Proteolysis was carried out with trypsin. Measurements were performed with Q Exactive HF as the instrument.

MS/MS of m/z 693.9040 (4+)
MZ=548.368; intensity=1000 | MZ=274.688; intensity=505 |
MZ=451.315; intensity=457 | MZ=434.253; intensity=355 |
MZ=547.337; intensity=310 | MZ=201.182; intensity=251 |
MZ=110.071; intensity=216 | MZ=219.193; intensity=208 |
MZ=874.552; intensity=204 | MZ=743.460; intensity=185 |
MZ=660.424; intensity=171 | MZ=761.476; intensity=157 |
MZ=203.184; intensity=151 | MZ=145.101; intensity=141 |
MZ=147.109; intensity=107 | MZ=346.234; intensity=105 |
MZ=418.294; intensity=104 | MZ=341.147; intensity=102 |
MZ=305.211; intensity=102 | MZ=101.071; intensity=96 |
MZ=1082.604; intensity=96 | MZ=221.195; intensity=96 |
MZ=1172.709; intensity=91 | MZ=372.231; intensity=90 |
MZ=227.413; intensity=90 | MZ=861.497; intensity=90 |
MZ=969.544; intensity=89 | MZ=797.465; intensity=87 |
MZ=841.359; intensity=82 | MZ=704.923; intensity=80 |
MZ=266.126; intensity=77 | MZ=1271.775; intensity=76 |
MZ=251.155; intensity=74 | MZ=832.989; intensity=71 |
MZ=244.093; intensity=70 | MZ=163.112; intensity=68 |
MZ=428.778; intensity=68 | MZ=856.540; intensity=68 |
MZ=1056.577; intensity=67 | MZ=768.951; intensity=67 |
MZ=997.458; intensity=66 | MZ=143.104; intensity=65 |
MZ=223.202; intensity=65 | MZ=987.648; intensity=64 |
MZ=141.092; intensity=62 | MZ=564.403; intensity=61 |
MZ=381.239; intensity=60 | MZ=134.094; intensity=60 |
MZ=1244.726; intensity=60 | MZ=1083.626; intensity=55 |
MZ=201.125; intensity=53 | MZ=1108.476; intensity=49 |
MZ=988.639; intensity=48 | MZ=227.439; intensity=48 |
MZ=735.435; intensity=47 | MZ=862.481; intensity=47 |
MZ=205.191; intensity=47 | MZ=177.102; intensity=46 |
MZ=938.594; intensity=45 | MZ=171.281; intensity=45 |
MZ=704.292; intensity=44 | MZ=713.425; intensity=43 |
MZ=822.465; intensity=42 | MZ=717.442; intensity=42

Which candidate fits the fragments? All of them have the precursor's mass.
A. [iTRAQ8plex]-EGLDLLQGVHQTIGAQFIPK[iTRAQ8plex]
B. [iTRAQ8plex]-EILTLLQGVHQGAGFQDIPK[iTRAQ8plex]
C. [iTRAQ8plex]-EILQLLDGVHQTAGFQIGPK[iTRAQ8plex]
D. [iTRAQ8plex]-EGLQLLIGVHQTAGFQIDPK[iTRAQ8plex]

(B)

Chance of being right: 0.99
What each peak is: y1+ (451.315), y2+ (548.368), y2++ (274.688), b1+ (434.253), b2+ (547.337), b3+ (660.424), b4+ (761.476), b5+ (874.552), b6+ (987.648), b8+ (1172.709), b9+ (1271.775), b10++ (704.923), b11++ (768.951), b12++ (797.465), b13++ (832.989), b14++ (861.497), b17++ (1056.577), b4-H2O+ (743.460), b5-H2O+ (856.540), internal QD (244.093), internal HQ (266.126), Q immonium (101.071), H immonium (110.071), whole tag (305.211)